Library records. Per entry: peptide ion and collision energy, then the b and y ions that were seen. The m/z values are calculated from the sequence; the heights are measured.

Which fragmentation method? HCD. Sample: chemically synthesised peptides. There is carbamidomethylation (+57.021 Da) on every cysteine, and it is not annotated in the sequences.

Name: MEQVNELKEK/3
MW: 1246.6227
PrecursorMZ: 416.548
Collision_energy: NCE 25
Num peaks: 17
147.113 108 y1
259.171 96 y4²⁺
261.090 373 b2
276.155 120 y2
380.714 120 y6²⁺
389.149 120 b3
404.250 156 y3
430.248 277 y7²⁺
488.217 36 b4
494.277 554 y8²⁺
517.334 205 y4
551.266 12 b9²⁺
558.798 999 y9²⁺
646.377 144 y5
731.303 24 b6
760.420 385 y6
859.488 217 y7

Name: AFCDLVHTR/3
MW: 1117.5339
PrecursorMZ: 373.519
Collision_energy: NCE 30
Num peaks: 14
175.119 569 y1
207.116 170 y3²⁺
219.113 90 b2
256.651 70 y4²⁺
276.167 420 y2
313.193 120 y5²⁺
370.706 150 y6²⁺
413.226 999 y3
450.721 410 y7²⁺
512.294 769 y4
524.256 50 y8²⁺
625.378 529 y5
740.405 539 y6
900.436 140 y7

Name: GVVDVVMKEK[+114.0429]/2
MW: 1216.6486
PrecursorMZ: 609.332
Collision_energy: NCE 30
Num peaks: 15
157.097 370 b2
256.166 180 b3
261.156 170 y1
371.193 490 b4
390.198 130 y2
470.261 340 b5
479.257 20 b9²⁺
518.293 410 y3
569.329 70 b6
649.334 789 y4
700.370 20 b7
748.402 999 y5
847.471 310 y6
957.507 90 b9
962.498 679 y7

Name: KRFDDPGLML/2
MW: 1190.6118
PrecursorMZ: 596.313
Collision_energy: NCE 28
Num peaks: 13
132.102 100 y1
263.142 539 y2
376.226 20 y3
408.704 120 b7²⁺
465.246 849 b8²⁺
530.301 290 y5
530.766 340 b9²⁺
547.299 100 b4
662.326 939 b5
759.378 20 b6
816.400 250 b7
929.484 999 b8
1060.524 130 b9

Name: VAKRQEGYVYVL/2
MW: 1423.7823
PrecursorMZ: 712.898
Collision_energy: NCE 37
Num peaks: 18
132.102 102 y1
171.113 173 b2
231.170 347 y2
356.709 41 b6²⁺
385.219 71 b7²⁺
455.309 112 b4
466.751 601 b8²⁺
516.285 479 b9²⁺
583.367 82 b5
597.817 163 b10²⁺
712.410 296 b6
769.432 214 b7
932.495 999 b8
1031.563 836 b9
1126.589 20 y9
1194.627 530 b10
1254.684 20 y10
1293.695 41 b11

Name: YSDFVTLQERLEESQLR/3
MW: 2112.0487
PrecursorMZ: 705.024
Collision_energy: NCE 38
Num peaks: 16
175.119 460 y1
251.103 200 b2
288.203 30 y2
366.130 360 b3
503.294 310 y4
515.786 240 y8²⁺
580.307 40 y9²⁺
632.336 240 y5
644.336 160 y10²⁺
700.878 230 y11²⁺
751.402 999 y12²⁺
761.379 140 y6
800.936 639 y13²⁺
874.463 789 y7
931.984 480 y15²⁺
975.500 559 y16²⁺

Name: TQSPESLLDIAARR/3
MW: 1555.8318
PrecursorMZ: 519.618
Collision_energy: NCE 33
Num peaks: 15
175.119 80 y1
230.114 320 b2
293.693 90 y5²⁺
317.146 70 b3
407.748 20 y7²⁺
464.290 20 y8²⁺
473.294 10 y4
507.806 140 y9²⁺
572.328 80 y10²⁺
586.378 90 y5
620.854 609 y11²⁺
664.370 999 y12²⁺
701.405 20 y6
728.399 20 y13²⁺
814.489 10 y7

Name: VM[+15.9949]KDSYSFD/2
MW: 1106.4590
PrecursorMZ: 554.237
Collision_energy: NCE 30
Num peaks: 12
134.045 370 y1
247.111 230 b2
281.113 999 y2
368.145 90 y3
414.184 80 b7²⁺
487.718 70 b8²⁺
490.233 80 b4
577.265 110 b5
740.328 110 b6
827.360 440 b7
861.362 380 y7
1008.398 260 y8

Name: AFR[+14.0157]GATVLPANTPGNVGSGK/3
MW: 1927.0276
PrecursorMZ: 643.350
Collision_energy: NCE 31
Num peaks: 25
147.113 20 y1
204.134 20 y2
291.166 20 y3
348.188 90 y4
358.190 170 y8²⁺
359.206 40 b7²⁺
408.714 30 y9²⁺
415.748 40 b8²⁺
447.256 40 y5
464.274 60 b9²⁺
549.781 310 y12²⁺
561.299 30 y6
606.323 20 y13²⁺
607.338 60 b12²⁺
618.321 130 y7
715.373 799 y8
717.404 519 b7
816.421 110 y9
830.488 999 b8
930.464 180 y10
998.578 110 b10
1001.501 90 y11
1098.554 250 y12
1112.621 60 b11
1213.669 30 b12

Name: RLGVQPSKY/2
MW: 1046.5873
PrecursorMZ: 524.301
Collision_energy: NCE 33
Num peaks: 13
182.081 90 y1
270.192 10 b2
277.674 80 b5²⁺
310.176 190 y2
327.214 20 b3
397.208 30 y3
426.282 210 b4
433.764 20 b8²⁺
494.261 140 y4
554.341 999 b5
651.394 10 b6
738.426 529 b7
866.521 80 b8